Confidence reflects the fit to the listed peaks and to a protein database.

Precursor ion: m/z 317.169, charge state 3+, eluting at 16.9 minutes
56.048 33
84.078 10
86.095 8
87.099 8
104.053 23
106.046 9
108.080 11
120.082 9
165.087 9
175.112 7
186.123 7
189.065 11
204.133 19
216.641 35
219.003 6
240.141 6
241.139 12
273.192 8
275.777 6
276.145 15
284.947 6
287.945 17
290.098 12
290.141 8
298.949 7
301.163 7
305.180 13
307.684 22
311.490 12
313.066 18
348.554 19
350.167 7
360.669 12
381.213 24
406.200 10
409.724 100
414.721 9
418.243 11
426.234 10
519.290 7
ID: MGLTDTRR (70%)
Neutral mass: 948.485 Da
Peak identities:
56.048 33 unknown
84.078 10 unknown
86.095 8 immonium L/I
87.099 8 unknown
104.053 23 immonium M
106.046 9 unknown
108.080 11 unknown
120.082 9 unknown
165.087 9 unknown
175.112 7 unknown
186.123 7 unknown
189.065 11 b2
204.133 19 unknown
216.641 35 y3++
219.003 6 unknown
240.141 6 unknown
241.139 12 unknown
273.192 8 unknown
275.777 6 unknown
276.145 15 unknown
284.947 6 unknown
287.945 17 unknown
290.098 12 unknown
290.141 8 unknown
298.949 7 unknown
301.163 7 unknown
305.180 13 unknown
307.684 22 unknown
311.490 12 prec-NH3+++
313.066 18 unknown
348.554 19 unknown
350.167 7 unknown
360.669 12 unknown
381.213 24 y6++
406.200 10 unknown
409.724 100 y7++
414.721 9 unknown
418.243 11 unknown
426.234 10 unknown
519.290 7 unknown

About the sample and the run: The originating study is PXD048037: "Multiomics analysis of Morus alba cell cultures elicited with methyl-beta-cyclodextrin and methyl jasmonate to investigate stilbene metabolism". The biological source of the sample is Morus alba. Recorded for this sample: material: suspension culture cells; extract: total protein, phenol extraction, tryptic digest. Peptides were produced with trypsin as the protease. MS2 spectra: CID, acquired on 6550 iFunnel Q-TOF LC/MS.